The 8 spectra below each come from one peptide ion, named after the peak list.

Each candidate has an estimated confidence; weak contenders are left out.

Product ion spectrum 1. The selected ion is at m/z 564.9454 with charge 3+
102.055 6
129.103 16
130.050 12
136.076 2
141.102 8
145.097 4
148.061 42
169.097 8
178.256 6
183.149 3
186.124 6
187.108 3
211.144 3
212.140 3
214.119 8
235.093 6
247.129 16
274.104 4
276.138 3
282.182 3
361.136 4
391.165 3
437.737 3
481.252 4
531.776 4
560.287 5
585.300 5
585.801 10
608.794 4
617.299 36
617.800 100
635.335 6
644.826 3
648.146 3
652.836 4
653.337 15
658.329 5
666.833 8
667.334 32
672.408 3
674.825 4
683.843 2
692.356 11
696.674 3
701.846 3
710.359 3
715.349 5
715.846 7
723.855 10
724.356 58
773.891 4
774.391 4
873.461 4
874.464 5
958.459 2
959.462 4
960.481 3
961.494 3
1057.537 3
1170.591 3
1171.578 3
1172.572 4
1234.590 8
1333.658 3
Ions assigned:
mz,ion
148.061,y1
247.129,y2
276.138,b2
391.165,b3
774.391,b6
873.461,b7
617.299,b11(2+)
666.833,b12(2+)
723.855,b13(2+)
130.050,y1-H2O
1171.578,y11-H2O
212.140,b2-CH4SO
274.104,int(TGD)
361.136,int(STGD)
102.055,imm(E)
1172.572,y11-H2O+i
Proposed peptide: M[Oxidation]KDLRNVSTGDVNVE 0.99
PTMs: oxidation on M1; Intensity explained: 28%; Bond coverage: 8 of 14

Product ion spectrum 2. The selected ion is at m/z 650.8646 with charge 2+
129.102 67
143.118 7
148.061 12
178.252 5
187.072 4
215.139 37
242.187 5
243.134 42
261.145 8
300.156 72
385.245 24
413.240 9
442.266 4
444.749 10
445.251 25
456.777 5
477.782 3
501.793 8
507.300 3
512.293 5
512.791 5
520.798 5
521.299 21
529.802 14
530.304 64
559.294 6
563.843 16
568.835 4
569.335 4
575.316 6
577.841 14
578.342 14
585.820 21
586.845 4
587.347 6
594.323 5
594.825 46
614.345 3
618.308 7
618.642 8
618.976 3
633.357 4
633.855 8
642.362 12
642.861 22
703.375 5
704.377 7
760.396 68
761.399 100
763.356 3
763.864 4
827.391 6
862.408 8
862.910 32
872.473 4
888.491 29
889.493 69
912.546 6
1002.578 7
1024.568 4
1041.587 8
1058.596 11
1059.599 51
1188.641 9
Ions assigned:
mz,ion
148.061,y1
261.145,y2
575.316,y5
703.375,y6
760.396,y7
888.491,y8
444.749,y8(2+)
1058.596,y10
529.802,y10(2+)
594.323,y11(2+)
243.134,b2
300.156,b3
413.240,b4
520.798,b10(2+)
215.139,a2
385.245,a4
Proposed peptide: IEGLKGQRASLE 0.99
PTMs: none; Intensity explained: 32%; Bond coverage: 9 of 11

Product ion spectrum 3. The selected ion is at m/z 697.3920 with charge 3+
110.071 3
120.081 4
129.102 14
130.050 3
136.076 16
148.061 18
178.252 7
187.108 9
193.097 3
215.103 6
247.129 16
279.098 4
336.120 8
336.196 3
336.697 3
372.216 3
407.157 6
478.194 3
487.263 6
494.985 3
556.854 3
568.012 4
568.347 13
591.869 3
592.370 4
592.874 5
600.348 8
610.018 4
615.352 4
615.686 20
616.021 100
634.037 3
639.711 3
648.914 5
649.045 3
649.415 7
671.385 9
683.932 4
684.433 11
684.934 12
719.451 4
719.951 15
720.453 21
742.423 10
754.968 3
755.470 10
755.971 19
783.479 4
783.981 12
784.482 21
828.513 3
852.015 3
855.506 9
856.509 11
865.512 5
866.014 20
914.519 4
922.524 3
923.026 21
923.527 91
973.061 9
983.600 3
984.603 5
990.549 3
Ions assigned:
mz,ion
148.061,y1
247.129,y2
487.263,b5
600.348,b6
671.385,b7
336.196,b7(2+)
742.423,b8
855.506,b9
983.600,b10
591.869,b12(2+)
683.932,b14(2+)
719.451,b15(2+)
754.968,b16(2+)
783.479,b17(2+)
922.524,b19(2+)
130.050,y1-H2O
136.076,imm(Y)
Proposed peptide: RSGVSLAALKKALAAAGYDVE 0.99
PTMs: none; Intensity explained: 18%; Bond coverage: 13 of 20

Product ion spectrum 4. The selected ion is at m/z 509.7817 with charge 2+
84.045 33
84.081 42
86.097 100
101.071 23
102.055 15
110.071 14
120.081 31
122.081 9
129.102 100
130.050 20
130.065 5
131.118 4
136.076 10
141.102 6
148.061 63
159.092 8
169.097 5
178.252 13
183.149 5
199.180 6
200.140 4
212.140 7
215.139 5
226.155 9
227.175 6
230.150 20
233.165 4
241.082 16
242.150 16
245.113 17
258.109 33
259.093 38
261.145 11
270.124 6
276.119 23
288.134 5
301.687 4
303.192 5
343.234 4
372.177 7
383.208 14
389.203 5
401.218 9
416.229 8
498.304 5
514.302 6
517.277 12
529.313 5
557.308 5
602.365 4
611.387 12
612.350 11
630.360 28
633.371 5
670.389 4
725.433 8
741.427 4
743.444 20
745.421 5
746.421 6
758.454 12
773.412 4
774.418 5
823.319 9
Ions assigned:
mz,ion
148.061,y1
276.119,y2
389.203,y3
230.150,b2
416.229,b3
517.277,b4
630.360,b5
743.444,b6
130.050,y1-H2O
258.109,y2-H2O
259.093,y2-NH3
372.177,y3-NH3
212.140,b2-H2O
612.350,b5-H2O
725.433,b6-H2O
602.365,a5
199.180,int(LL-CO)
215.139,int(TL)
227.175,int(LL)
242.150,int(LQ)
270.124,int(WT-H2O)
288.134,int(WT)
383.208,int(WTL-H2O)
401.218,int(WTL)
514.302,int(WTLL)
529.313,int(KWTL)
84.045,imm(E-H2O)
84.081,imm(K-NH3)
86.097,imm(L/I)
101.071,imm(Q)
102.055,imm(E)
159.092,imm(W)
Proposed peptide: TKWTLLQE 0.99
PTMs: none; Intensity explained: 63%; Bond coverage: 6 of 7

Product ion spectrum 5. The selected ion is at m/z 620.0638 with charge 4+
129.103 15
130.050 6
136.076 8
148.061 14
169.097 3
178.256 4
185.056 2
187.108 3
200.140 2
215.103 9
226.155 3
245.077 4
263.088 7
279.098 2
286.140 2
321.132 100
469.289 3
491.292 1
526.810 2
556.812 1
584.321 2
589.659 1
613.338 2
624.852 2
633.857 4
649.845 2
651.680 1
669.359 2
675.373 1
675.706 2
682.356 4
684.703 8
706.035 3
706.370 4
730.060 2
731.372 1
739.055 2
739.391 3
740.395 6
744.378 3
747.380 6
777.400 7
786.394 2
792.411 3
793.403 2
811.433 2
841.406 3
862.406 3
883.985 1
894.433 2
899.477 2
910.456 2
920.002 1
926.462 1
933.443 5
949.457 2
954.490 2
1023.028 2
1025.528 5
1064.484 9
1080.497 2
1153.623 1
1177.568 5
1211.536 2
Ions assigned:
mz,ion
148.061,y1
263.088,y2
894.433,y7
1080.497,y9
1211.536,y10
731.372,y19(3+)
215.103,b2
286.140,b3
841.406,b8
954.490,b9
1025.528,b10
1153.623,b11
633.857,b12(2+)
792.411,b15(2+)
684.703,b19(3+)
739.055,b20(3+)
777.400,b21(3+)
130.050,y1-H2O
245.077,y2-H2O
624.852,b12-H2O(2+)
187.108,a2
469.289,int(IRAQ)
669.359,int(PKSQDL)
136.076,imm(Y)
739.391,b20(3+)+i
Proposed peptide: VDAPKSQDLAKIMADIRAQYDE 0.99
PTMs: none; Intensity explained: 33%; Bond coverage: 12 of 21

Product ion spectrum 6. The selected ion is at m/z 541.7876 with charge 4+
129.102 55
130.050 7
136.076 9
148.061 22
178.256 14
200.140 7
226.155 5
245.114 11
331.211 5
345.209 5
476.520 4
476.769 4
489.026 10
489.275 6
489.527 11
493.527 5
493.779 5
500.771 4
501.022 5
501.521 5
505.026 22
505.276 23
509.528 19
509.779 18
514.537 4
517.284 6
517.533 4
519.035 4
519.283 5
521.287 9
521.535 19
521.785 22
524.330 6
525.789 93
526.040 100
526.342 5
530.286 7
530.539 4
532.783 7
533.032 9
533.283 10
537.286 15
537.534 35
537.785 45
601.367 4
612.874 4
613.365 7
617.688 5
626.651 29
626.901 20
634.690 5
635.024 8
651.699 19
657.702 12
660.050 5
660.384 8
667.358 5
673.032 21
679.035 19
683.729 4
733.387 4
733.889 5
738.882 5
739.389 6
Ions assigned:
mz,ion
148.061,y1
526.342,b4
345.209,b5(2+)
634.690,b15(3+)
673.032,b16(3+)
130.050,y1-H2O
525.789,precursor-CH4SO(4+)
537.286,precursor-H2O(4+)
537.534,precursor-NH3(4+)
136.076,imm(Y)
526.040,precursor-CH4SO(4+)+i
537.785,precursor-NH3(4+)+i
635.024,b15(3+)+i
Proposed peptide: LRQKYNVRSM[Oxidation]PIRKDDE 0.90
PTMs: oxidation on M10; Intensity explained: 42%; Bond coverage: 4 of 16

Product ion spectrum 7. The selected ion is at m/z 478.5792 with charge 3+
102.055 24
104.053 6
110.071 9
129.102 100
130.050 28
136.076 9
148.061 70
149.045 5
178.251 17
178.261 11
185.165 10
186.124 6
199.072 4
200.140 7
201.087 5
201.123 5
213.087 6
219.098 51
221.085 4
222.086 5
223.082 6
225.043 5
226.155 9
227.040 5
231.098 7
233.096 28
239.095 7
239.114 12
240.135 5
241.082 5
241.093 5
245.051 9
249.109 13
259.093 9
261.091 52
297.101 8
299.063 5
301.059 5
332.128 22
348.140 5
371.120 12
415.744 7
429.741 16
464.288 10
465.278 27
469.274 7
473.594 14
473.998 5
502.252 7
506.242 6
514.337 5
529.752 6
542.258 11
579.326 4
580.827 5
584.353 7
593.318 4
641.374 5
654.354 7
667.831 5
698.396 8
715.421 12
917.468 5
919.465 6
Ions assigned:
mz,ion
148.061,y1
249.109,y2
667.831,y12(2+)
584.353,b5
641.374,b6
698.396,b7
593.318,b11(2+)
130.050,y1-H2O
231.098,y2-H2O
185.165,a2
102.055,imm(E)
Proposed peptide: VIRSQGGKETETE 0.99
PTMs: none; Intensity explained: 22%; Bond coverage: 6 of 12

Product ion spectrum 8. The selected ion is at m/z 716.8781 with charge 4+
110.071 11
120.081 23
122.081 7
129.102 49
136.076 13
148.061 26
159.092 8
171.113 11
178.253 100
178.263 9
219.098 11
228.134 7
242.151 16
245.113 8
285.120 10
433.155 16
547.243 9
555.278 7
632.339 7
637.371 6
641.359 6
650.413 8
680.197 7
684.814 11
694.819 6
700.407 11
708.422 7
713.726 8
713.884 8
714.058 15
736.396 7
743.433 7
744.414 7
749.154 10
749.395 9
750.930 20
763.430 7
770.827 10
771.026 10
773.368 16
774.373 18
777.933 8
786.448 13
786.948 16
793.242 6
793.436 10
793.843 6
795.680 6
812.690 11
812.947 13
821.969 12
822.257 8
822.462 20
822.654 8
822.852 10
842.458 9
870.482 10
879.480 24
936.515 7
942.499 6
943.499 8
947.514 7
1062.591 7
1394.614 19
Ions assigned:
mz,ion
148.061,y1
700.407,y12(2+)
750.930,y13(2+)
786.448,y14(2+)
821.969,y15(2+)
879.480,y16(2+)
171.113,b2
242.151,b3
777.933,y14-NH3(2+)
870.482,y16-H2O(2+)
120.081,imm(F)
786.948,y14(2+)+i
Proposed peptide: VAAFAQFGSDLDAATQQLLSRGVRLTE 0.90
PTMs: none; Intensity explained: 24%; Bond coverage: 8 of 26

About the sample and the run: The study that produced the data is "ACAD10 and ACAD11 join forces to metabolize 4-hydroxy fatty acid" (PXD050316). Species sampled: Homo sapiens. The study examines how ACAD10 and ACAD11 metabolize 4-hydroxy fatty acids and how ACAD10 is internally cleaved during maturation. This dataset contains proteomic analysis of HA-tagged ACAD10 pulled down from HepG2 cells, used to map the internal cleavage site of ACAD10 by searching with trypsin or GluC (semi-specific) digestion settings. Sample conditions: material: cell lysate affinity pull-down; extract: anti-HA pull-down. Enzyme used for proteolysis: Glu-C. Instrument = Orbitrap Fusion Lumos; fragmentation = HCD.